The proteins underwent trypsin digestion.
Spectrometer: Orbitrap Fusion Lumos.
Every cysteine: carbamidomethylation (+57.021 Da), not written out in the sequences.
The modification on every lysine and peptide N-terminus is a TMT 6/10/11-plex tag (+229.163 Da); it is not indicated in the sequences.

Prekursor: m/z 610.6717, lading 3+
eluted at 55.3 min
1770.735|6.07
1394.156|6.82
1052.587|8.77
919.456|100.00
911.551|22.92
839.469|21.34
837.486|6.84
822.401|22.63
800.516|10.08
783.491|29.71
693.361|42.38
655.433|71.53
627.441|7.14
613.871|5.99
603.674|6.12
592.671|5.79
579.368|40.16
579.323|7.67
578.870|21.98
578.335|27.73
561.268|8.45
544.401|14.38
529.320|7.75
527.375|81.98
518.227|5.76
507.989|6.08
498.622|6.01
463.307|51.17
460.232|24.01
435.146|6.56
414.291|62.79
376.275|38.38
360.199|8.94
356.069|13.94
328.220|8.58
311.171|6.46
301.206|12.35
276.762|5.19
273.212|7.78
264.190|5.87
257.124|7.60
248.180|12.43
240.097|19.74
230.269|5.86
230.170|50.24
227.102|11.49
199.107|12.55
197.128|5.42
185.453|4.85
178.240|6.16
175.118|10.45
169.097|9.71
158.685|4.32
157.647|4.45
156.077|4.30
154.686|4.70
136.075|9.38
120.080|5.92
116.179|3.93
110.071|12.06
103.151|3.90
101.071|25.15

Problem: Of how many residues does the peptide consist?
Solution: 12 residues in total.

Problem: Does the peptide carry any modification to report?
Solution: Nope.

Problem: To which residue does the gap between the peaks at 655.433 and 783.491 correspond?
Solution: Observed difference: 128.058. Matching residue: glutamine (Q). Residue mass: 128.059.

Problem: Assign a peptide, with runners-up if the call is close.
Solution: ALLQQQPEDDSK
ID confidence: secure, 99%
Not ruled out: none in contention

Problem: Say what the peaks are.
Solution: [(101.07, "Imm-Q"), (199.11, "internal-PE-CO"), (227.10, "internal-PE"), (230.17, "whole tag"), (257.12, "internal-QQ"), (273.21, "a1"), (301.21, "b1"), (376.28, "y1"), (414.29, "b2"), (460.23, "y6++"), (463.31, "y2"), (527.38, "b3"), (578.34, "y3"), (627.44, "a4"), (655.43, "b4"), (693.36, "y4"), (783.49, "b5"), (822.40, "y5"), (911.55, "b6"), (919.46, "y6")]